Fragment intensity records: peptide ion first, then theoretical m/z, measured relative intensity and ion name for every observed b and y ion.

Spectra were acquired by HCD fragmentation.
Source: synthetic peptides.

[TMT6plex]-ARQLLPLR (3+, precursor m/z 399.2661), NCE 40
175.119 <100> = y1
193.132 <6> = y3++
229.158 <28> = b2++
288.203 <12> = y2
293.187 <32> = b3++
301.207 <12> = b1
349.729 <43> = b4++
385.256 <54> = y3
406.271 <30> = b5++
454.798 <6> = b6++
457.308 <22> = b2
498.340 <18> = y4
585.367 <3> = b3
611.424 <13> = y5
698.451 <4> = b4
739.482 <8> = y6
811.535 <2> = b5

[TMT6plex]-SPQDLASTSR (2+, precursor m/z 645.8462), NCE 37
175.119 <31> = y1
262.151 <7> = y2
317.202 <80> = b1
363.199 <5> = y3
450.231 <7> = y4
487.749 <8> = y9++
521.268 <9> = y5
542.314 <8> = b3
634.352 <95> = y6
657.341 <100> = b4
749.379 <13> = y7
770.425 <20> = b5
841.462 <21> = b6
877.437 <7> = y8
928.494 <10> = b7
974.490 <79> = y9
1029.541 <3> = b8
1116.573 <10> = b9

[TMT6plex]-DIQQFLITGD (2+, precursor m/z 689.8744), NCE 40
134.045 <8> = y1
191.066 <16> = y2
292.114 <16> = y3
345.197 <21> = b1
458.281 <36> = b2
586.340 <59> = b3
714.398 <100> = b4
861.467 <51> = b5
974.551 <15> = b6

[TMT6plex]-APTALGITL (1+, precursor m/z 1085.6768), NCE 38
233.150 <6> = y2
301.207 <100> = b1
398.260 <10> = b2
499.308 <35> = b3
516.339 <1> = y5
570.345 <66> = b4
683.429 <28> = b5
740.450 <51> = b6
785.477 <2> = y8
853.534 <10> = b7
954.582 <2> = b8

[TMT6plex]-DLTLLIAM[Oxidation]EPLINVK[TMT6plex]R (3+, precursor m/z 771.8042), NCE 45
175.119 <23> = y1
316.226 <2> = y3++
345.197 <51> = b1
373.248 <1> = y4++
429.790 <3> = y5++
458.281 <30> = b2
486.332 <1> = y6++
532.377 <4> = y2
534.858 <24> = y7++
559.329 <74> = b3
599.379 <4> = y8++
631.445 <2> = y3
672.413 <100> = b4
745.488 <8> = y4
785.497 <81> = b5
858.572 <8> = y5
898.581 <17> = b6
969.618 <9> = b7
971.656 <5> = y6
1068.709 <34> = y7
1197.752 <6> = y8